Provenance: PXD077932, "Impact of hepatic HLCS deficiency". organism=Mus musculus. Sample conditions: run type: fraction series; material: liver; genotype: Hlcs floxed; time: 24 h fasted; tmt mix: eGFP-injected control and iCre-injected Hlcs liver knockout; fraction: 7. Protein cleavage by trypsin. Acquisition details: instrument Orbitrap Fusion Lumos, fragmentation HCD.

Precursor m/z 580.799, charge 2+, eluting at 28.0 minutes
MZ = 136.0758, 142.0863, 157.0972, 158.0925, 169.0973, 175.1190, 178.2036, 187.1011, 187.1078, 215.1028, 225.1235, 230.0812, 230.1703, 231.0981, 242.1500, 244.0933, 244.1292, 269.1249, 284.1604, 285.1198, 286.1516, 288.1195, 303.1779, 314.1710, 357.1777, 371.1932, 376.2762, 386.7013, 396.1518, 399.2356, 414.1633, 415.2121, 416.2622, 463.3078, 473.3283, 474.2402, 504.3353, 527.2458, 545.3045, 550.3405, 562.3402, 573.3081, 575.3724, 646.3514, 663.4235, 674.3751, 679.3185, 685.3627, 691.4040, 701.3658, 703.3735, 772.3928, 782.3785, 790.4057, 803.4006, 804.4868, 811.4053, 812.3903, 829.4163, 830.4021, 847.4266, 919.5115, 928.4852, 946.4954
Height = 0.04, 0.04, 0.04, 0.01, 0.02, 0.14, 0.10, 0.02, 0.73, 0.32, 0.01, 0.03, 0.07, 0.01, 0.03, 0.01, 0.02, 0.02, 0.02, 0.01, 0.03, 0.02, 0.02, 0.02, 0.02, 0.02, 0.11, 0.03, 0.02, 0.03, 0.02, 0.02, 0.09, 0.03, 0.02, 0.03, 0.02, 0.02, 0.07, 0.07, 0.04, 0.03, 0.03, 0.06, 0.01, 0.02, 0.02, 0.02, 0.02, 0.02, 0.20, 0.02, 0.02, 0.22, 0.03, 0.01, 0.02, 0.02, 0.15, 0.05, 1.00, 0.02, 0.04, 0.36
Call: DVVGSGTELQR
Estimated confidence: almost certain, 99%
Runners-up: none
PTMs: none | Calculated monoisotopic mass: 1159.5833 Da | Matched intensity: 78% | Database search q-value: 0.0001 | Organism: Mus musculus | Stretches of unproven order: D1-V2
What each peak is: 157.0972 [int. VG], 158.0925 [y1-NH3], 175.1190 [y1], 187.1078 [a2], 215.1028 [b2], 231.0981 [int. TE], 242.1500 [int. LQ], 244.1292 [int. VGS], 286.1516 [y2-NH3], 288.1195 [int. GTE], 303.1779 [y2], 314.1710 [b3], 371.1932 [b4], 386.7013 [y7-H2O++], 399.2356 [y3-NH3], 415.2121 [y8-H2O++], 416.2622 [y3], 545.3045 [y4], 646.3514 [y5], 685.3627 [y6-H2O], 703.3735 [y6], 772.3928 [y7-H2O], 790.4057 [y7], 829.4163 [y8-H2O], 830.4021 [y8-NH3], 847.4266 [y8], 928.4852 [y9-H2O], 946.4954 [y9]